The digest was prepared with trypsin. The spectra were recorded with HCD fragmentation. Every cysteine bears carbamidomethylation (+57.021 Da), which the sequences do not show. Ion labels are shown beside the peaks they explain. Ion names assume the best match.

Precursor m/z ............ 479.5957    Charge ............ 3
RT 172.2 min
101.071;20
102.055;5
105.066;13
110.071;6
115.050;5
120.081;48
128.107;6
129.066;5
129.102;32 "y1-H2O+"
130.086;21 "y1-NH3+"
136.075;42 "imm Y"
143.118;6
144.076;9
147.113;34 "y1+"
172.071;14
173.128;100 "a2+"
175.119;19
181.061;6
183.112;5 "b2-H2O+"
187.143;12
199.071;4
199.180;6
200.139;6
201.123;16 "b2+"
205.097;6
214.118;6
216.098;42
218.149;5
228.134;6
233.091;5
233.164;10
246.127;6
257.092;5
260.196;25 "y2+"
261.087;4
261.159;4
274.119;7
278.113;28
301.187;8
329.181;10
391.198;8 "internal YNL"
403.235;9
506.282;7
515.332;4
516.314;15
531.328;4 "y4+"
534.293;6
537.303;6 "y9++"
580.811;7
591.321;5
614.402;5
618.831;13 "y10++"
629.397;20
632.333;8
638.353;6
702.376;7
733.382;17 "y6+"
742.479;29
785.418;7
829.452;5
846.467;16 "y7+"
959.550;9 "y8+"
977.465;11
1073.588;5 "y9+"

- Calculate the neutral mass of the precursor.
  1435.765 Da, found by subtracting 1.00728 from the m/z and multiplying the difference by 3.

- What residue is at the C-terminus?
  Lysine [K].

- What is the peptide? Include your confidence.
  1. TVYNLLSDRDLK | 99%